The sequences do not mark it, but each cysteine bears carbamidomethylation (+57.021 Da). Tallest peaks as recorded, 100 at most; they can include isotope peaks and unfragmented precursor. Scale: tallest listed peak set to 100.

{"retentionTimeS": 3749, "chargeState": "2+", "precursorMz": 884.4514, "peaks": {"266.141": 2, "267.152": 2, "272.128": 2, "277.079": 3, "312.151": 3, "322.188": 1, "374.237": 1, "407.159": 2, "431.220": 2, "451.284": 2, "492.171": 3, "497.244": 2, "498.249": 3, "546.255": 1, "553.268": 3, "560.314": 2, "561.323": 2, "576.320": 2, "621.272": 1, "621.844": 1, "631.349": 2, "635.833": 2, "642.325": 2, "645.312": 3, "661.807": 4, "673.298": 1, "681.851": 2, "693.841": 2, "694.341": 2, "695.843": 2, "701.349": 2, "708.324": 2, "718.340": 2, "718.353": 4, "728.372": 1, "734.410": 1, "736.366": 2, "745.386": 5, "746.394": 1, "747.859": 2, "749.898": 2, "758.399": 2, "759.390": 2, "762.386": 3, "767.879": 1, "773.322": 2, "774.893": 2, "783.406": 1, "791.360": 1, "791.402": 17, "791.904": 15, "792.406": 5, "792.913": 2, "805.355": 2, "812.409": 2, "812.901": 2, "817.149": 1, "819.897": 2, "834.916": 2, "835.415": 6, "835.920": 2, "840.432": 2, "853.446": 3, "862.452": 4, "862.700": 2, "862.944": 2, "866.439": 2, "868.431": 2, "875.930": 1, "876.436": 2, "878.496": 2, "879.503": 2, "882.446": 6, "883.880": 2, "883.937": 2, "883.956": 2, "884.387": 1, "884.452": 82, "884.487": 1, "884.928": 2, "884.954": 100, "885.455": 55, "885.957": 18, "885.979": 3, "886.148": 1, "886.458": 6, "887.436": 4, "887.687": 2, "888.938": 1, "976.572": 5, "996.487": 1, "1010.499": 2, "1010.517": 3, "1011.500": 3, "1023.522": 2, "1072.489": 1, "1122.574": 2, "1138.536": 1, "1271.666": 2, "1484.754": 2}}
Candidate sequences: {"VSPVDFLQHQGWGGIK": 0.99}
PTMs: none
Elemental formula: C82H122N22O22
Calculated mass: 1766.9104 Da
Intensity explained: 69%
Bonds covered: 10 of 15
Assigned peaks:
ion	m/z
internal PVD	312.15
y4	374.24
y9-NH3^2	497.24
b5	498.25
y5	560.31
y11^2	635.83
b6	645.31
y7-NH3	728.37
y7	745.39
y7+i	746.39
b7	758.40
y14^2	791.40
y14^2+i	791.90
y14^2+2i	792.41
y14^2+3i	792.91
y15^2	834.92
b8-H2O	868.43
parent-NH3^2	875.93
parent-NH3^2+i	876.44
y8	882.45
parent^2	884.45
parent^2+i	884.95
parent^2+2i	885.46
parent^2+3i	885.96
y9	1010.52
b9	1023.52
y13	1484.75

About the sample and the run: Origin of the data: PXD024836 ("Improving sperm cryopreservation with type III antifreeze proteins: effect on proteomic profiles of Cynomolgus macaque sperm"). The sample: organism: Macaca fascicularis; material: sperm. The proteins underwent trypsin digestion. Instrument for these spectra: timsTOF Pro.